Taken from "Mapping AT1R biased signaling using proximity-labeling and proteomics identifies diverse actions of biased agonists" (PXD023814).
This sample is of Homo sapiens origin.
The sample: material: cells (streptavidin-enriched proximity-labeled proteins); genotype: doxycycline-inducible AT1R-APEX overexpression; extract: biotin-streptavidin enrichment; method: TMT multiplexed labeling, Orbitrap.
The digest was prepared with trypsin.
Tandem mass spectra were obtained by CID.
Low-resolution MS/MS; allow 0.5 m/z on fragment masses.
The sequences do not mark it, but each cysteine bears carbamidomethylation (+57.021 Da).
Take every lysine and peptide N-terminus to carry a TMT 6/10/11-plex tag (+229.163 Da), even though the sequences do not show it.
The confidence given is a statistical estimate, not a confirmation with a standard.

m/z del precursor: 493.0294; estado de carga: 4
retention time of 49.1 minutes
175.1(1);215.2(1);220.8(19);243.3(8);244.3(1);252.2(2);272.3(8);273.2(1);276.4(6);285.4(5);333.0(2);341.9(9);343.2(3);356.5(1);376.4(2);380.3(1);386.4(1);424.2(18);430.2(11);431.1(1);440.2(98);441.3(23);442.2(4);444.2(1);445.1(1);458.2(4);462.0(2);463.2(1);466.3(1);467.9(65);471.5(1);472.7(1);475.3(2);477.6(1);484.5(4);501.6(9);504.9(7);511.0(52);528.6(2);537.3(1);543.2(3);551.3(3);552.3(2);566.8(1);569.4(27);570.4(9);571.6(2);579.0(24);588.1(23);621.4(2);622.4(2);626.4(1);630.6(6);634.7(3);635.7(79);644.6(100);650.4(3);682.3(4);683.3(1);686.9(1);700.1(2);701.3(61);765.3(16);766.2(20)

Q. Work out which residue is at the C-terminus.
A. Arginine [R].

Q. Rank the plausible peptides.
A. IHYLDTTTLIEPAPR (99%)

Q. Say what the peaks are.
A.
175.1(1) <n/a>;215.2(1) <n/a>;220.8(19) <y4++>;243.3(8) <n/a>;244.3(1) <n/a>;252.2(2) <n/a>;272.3(8) <y2>;273.2(1) <n/a>;276.4(6) <n/a>;285.4(5) <y5++>;333.0(2) <n/a>;341.9(9) <y6++>;343.2(3) <n/a>;356.5(1) <n/a>;376.4(2) <n/a>;380.3(1) <n/a>;386.4(1) <n/a>;424.2(18) <n/a>;430.2(11) <n/a>;431.1(1) <n/a>;440.2(98) <y4>;441.3(23) <y4 isotope>;442.2(4) <n/a>;444.2(1) <n/a>;445.1(1) <n/a>;458.2(4) <n/a>;462.0(2) <n/a>;463.2(1) <n/a>;466.3(1) <n/a>;467.9(65) <n/a>;471.5(1) <n/a>;472.7(1) <n/a>;475.3(2) <n/a>;477.6(1) <n/a>;484.5(4) <n/a>;501.6(9) <n/a>;504.9(7) <n/a>;511.0(52) <n/a>;528.6(2) <n/a>;537.3(1) <n/a>;543.2(3) <n/a>;551.3(3) <y5-H2O>;552.3(2) <n/a>;566.8(1) <n/a>;569.4(27) <y5>;570.4(9) <y5 isotope>;571.6(2) <n/a>;579.0(24) <b8-H2O++>;588.1(23) <b8++>;621.4(2) <n/a>;622.4(2) <n/a>;626.4(1) <n/a>;630.6(6) <n/a>;634.7(3) <n/a>;635.7(79) <b9-H2O++>;644.6(100) <b9++>;650.4(3) <n/a>;682.3(4) <y6>;683.3(1) <y6 isotope>;686.9(1) <n/a>;700.1(2) <n/a>;701.3(61) <b10++>;765.3(16) <b11++>;766.2(20) <n/a>

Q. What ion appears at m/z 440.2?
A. m/z 440.2 = y4; the last 4 residues (PAPR), charge 1+.

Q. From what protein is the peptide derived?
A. Crk-like protein (CRKL, P46109), residues 90 to 104.

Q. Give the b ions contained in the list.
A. b8, b9, b10 and b11.